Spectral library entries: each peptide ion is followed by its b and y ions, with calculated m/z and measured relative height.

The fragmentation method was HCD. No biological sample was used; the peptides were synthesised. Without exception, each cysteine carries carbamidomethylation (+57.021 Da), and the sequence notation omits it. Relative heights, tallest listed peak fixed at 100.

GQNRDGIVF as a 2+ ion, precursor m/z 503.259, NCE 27
166.086 47 y1
186.087 4 b2
265.155 27 y2
371.186 5 b7++
420.720 3 b8++
456.231 3 b4
571.258 2 b5
628.280 4 b6
741.364 100 b7
820.431 7 y7
840.432 58 b8

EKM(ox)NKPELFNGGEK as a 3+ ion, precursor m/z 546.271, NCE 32
147.113 86 y1
258.145 16 b2
276.155 11 y2
333.177 11 y3
382.701 7 y7++
390.198 36 y4
437.210 11 b7++
495.748 66 y9++
504.241 64 y5
559.796 14 y10++
567.287 7 b9++
616.817 18 y11++
647.318 7 b5
651.310 98 y6
681.330 14 b12++
690.335 80 y12++
754.382 7 y13++
764.394 64 y7
893.436 32 y8
990.489 100 y9

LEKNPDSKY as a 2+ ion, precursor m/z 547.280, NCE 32
182.081 52 y1
243.134 32 b2
310.176 15 y2
371.229 10 b3
397.208 42 y3
426.217 47 y7++
456.743 6 b8++
485.272 55 b4
490.738 14 y8++
512.235 7 y4
609.288 100 y5
697.352 23 b6
723.331 56 y6
784.384 14 b7
851.426 73 y7
980.468 20 y8

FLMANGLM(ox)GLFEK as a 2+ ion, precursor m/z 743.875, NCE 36
147.113 16 y1
261.160 100 b2
276.155 13 y2
392.200 11 b3
423.224 33 y3
463.237 2 b4
536.308 8 y4
593.329 36 y5
740.365 22 y6
853.449 5 y7
910.470 19 y8
1024.513 14 y9
1095.550 17 y10
1226.591 9 y11

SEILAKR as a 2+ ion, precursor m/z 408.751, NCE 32
175.119 34 y1
217.082 73 b2
244.171 8 y4++
300.713 20 y5++
303.214 11 y2
330.166 10 b3
365.235 2 y6++
374.251 54 y3
487.335 100 y4
600.419 76 y5
729.462 2 y6

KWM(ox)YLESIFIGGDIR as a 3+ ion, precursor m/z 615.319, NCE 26
175.119 2 y1
288.203 27 y2
315.682 8 y6++
369.686 1 b5++
389.216 6 y7++
434.207 2 b6++
460.251 14 y4
462.217 2 b3
477.723 6 b7++
517.273 100 y5
534.265 4 b8++
607.799 6 b9++
625.280 4 b4
630.357 43 y6
738.364 5 b5
777.425 46 y7
867.407 8 b6
954.439 22 b7
977.541 2 y9
1067.523 34 b8
1214.591 22 b9

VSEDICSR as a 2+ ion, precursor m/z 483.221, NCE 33
175.119 9 y1
187.108 25 b2
262.151 11 y2
268.136 3 y4++
422.182 35 y3
431.177 3 b4
433.687 2 y7++
535.266 48 y4
650.293 59 y5
779.335 66 y6
866.367 100 y7

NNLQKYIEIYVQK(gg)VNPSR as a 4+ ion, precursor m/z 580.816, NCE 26
175.119 4 y1
180.106 4 y3++
229.093 33 b2
237.127 3 y4++
262.151 2 y2
286.661 2 y5++
342.177 15 b3
359.204 62 y3
381.201 9 b6++
402.219 7 y9+++
407.730 8 y6++
437.743 6 b7++
439.914 9 y10+++
471.759 29 y7++
473.247 79 y4
482.928 2 y11+++
502.264 19 b8++
520.623 3 y12+++
521.294 56 y8++
558.806 13 b9++
572.315 45 y5
574.977 3 y13+++
598.331 8 b5
602.825 100 y9++
616.672 2 b14+++
617.676 8 y14+++
640.338 7 b10++
654.686 30 b15+++
659.367 58 y10++
660.362 34 y15+++
689.872 4 b11++
698.057 63 y16+++
723.889 70 y11++
736.071 12 y17+++
753.901 5 b12++
761.394 45 b6
780.431 13 y12++
814.453 21 y6
861.962 8 y13++
874.478 13 b7
874.970 4 b13++
924.504 2 b14++
926.010 6 y14++
942.512 22 y7
1003.521 27 b8
1041.580 6 y8
1116.605 9 b9
1204.643 4 y9
1279.668 4 b10

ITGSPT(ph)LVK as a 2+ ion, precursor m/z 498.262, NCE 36
147.113 69 y1
215.139 100 b2
246.181 29 y2
359.265 31 y3
540.279 11 y4
637.332 14 y5
724.364 16 y6
781.386 45 y7
882.433 51 y8

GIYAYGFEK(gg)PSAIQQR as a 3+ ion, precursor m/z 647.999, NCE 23
171.113 20 b2
175.119 2 y1
272.664 1 y4++
303.178 4 y2
334.176 34 b3
400.225 38 y7++
405.213 26 b4
431.236 10 y3
521.294 18 y8++
544.320 10 y4
568.277 10 b5
572.277 5 b9++
585.815 7 y9++
615.357 7 y5
620.803 1 b10++
625.298 4 b6
659.349 14 y10++
687.860 67 y11++
702.389 10 y6
769.392 91 y12++
772.366 3 b7
799.442 100 y7
804.910 62 y13++
886.442 85 y14++
901.409 6 b8
1041.580 6 y8
1143.547 10 b9
1170.623 2 y9
1374.712 1 y11

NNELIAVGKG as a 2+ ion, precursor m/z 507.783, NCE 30
204.134 13 y2
229.093 65 b2
261.156 84 y3
358.136 61 b3
360.224 39 y4
431.261 100 y5
471.220 19 b4
544.345 87 y6
655.341 6 b6
657.429 65 y7
786.472 42 y8
900.515 6 y9